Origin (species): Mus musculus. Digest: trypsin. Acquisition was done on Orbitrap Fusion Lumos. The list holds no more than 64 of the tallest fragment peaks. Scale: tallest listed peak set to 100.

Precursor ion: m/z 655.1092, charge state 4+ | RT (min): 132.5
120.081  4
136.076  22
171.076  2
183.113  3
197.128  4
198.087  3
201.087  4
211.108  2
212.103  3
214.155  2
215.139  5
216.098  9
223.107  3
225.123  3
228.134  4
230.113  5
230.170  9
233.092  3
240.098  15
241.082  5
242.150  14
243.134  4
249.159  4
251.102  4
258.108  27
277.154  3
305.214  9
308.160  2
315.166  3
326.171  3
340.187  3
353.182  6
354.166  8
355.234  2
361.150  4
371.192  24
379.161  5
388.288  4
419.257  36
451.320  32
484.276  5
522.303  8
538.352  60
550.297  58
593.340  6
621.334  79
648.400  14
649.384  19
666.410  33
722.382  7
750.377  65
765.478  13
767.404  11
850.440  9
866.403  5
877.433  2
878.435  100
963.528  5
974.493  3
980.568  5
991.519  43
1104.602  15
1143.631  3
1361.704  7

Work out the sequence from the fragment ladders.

The 4+ precursor at m/z 655.1092 corresponds to a neutral mass of 2616.408 Da.

y series, C-terminal end first, starting from the mass of water plus a proton (19.018):
y1 451.320: +432.302 = K(+304.21)
y2 538.352: +87.032 = S
y3 666.410: +128.058 = Q
y4 765.478: +99.068 = V
y6 980.568: +215.090 = perhaps N + T, or Q + S (order unknown)
y7 1143.631: +163.063 = Y
Delta (MH+ - last y): 1473.78 = an unread stretch

b series (read from the N-terminus; start 1.007, a proton):
b1 419.257: +418.250 = N with the terminal +304.21
b2 550.297: +131.040 = M
b3 621.334: +71.037 = A
b4 750.377: +129.043 = E
b5 878.435: +128.058 = Q
b6 991.519: +113.084 = L/I
b7 1104.602: +113.083 = L/I
b9 1361.704: +257.102 = perhaps A + W, or C(+57.02) + P, or E + Q (order unknown)

Given the precursor mass, the b ion at 1361.704 and the y ion at 1143.631 break bonds that are 113.09 apart: L/I

Sequence with mass gaps: (tmtpro)-NMAEQLL[257.102 Da]LY[215.090 Da]VQSK(tmtpro). I and L are not distinguished.

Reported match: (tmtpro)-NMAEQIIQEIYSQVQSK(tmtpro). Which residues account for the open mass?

QE weighs 257.101, for the gap of 257.102.
SQ weighs 215.091, for the gap of 215.090.
Its calculated mass is 2616.408 Da, and the precursor gives 2616.408.

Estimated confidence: 0.99
Ions assigned: 136.076 [Imm-Y] | 198.087 [int. SQ-H2O] | 201.087 [int. AE] | 214.155 [int. QI-CO] | 215.139 [int. EI-CO] | 216.098 [int. SQ] | 223.107 [int. YS-CO] | 225.123 [int. EI-H2O] | 228.134 [int. QV] | 230.113 [int. EQ-CO] | 233.092 [int. YS-H2O] | 240.098 [int. EQ-H2O] | 242.150 [int. QI] | 243.134 [int. EI] | 249.159 [int. IY-CO] | 251.102 [int. YS] | 258.108 [int. EQ] | 277.154 [int. IY] | 305.214 [cleaved tag] | 315.166 [int. SQV] | 353.182 [int. EQI-H2O] | 355.234 [int. QII] | 361.150 [int. YSQ-H2O] | 371.192 [int. EQI] | 379.161 [int. YSQ] | 419.257 [b1] | 451.320 [y1] | 484.276 [int. EQII] | 522.303 [a2] | 538.352 [y2] | 550.297 [b2] | 593.340 [a3] | 621.334 [b3] | 648.400 [y3-H2O] | 649.384 [y3-NH3] | 666.410 [y3] | 722.382 [a4] | 750.377 [b4] | 765.478 [y4] | 850.440 [a5] | 878.435 [b5] | 963.528 [a6] | 974.493 [b6-NH3] | 980.568 [y6] | 991.519 [b6] | 1104.602 [b7] | 1143.631 [y7] | 1361.704 [b9]